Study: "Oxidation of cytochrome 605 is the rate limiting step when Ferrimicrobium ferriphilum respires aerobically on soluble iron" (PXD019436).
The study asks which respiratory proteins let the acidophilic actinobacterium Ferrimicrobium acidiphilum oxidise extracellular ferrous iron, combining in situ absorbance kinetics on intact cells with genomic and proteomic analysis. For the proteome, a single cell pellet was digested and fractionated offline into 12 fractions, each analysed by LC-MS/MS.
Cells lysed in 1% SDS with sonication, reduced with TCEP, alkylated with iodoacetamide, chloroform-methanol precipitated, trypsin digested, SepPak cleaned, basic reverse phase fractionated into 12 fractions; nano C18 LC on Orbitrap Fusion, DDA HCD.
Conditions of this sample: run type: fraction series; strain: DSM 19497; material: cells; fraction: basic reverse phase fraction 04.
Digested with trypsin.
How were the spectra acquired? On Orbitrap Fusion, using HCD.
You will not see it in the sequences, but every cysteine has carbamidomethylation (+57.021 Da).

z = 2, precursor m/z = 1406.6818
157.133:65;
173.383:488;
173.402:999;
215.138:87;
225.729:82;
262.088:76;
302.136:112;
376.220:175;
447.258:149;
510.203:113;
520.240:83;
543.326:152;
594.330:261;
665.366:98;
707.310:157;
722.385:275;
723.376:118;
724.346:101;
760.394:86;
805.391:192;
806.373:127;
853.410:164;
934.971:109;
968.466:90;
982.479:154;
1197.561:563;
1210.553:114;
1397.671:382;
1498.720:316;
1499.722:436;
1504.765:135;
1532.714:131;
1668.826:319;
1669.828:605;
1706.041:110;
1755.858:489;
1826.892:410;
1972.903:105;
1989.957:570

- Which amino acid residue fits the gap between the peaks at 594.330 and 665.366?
  Taking the difference yields 71.036, in agreement with alanine (A), residue mass 71.037.

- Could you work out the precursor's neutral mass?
  2811.349 Da [(m/z − 1.00728) × 2].

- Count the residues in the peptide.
  Residues: 27.

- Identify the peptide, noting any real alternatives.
  TLTFNM[Oxidation]VYASGLTSLSQEMGAFASAAK
Estimated confidence: 0.99

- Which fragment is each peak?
  376.220 is y_4, 447.258 is y_5, 594.330 is y_6, 665.366 is y_7, 722.385 is y_8, 853.410 is y_9, 982.479 is y_10, 1197.561 is y_12, 1397.671 is y_14, 1498.720 is y_15, 1668.826 is y_17, 1755.858 is y_18, 1826.892 is y_19, 1989.957 is y_20, 215.138 is b_2, 724.346 is b_6, 1972.903 is y_20-NH3, 707.310 is b_6-NH3, 805.391 is b_7-H2O, 806.373 is b_7-NH3, 968.466 is b_8-H2O, 262.088 is internal-NM[Oxidation], 510.203 is internal-TFNM[Oxidation], 1499.722 is y_15+i, 1669.828 is y_17+i

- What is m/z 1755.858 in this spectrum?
  m/z 1755.858 is due to y_18, that is, the last 18 residues (SGLTSLSQEMGAFASAAK), charge 1+.